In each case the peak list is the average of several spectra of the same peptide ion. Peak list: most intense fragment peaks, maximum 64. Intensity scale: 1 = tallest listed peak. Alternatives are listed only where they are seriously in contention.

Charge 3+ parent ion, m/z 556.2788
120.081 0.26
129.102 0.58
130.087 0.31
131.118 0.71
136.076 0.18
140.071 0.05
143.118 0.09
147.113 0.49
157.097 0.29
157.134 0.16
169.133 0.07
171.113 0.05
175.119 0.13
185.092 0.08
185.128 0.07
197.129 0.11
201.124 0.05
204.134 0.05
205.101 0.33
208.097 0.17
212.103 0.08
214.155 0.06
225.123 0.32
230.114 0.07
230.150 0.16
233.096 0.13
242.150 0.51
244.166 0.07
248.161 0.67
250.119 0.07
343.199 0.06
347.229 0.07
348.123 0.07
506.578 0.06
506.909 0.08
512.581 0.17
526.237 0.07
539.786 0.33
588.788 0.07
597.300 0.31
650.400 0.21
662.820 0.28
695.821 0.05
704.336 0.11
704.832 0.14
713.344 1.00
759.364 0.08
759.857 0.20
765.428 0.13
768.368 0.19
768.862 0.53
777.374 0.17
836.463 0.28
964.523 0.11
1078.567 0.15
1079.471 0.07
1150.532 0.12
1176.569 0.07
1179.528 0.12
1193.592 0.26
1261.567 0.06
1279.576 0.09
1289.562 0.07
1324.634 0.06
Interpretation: IQTMDNQADRFVTK (secure, 99%)
Mods: none; Backbone bonds with an ion: 12 of 13; Protein match: Modulator of FtsH protease HflC (hflC, P0ABC3); Species: Escherichia coli
Assigned peaks: 147.113 y1, 248.161 y2, 347.229 y3, 650.400 y5, 765.428 y6, 836.463 y7, 964.523 y8, 1078.567 y9, 539.786 y9^2, 1193.592 y10, 597.300 y10^2, 1324.634 y11, 662.820 y11^2, 713.344 y12^2, 777.374 y13^2, 242.150 b2, 343.199 b3, 129.102 y1-18, 130.087 y1-17, 230.150 y2-18, 1176.569 y10-17, 588.788 y10-17^2, 704.336 y12-18^2, 704.832 y12-17^2, 768.368 y13-18^2, 768.862 y13-17^2, 225.123 b2-17, 214.155 a2, 201.124 VT internal, 205.101 TM-28 internal, 212.103 QT-18 internal, 230.114 QT internal, 233.096 TM internal, 348.123 TMD internal, 120.081 Imm-F

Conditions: Derived from Escherichia coli. Peptides were fragmented with HCD.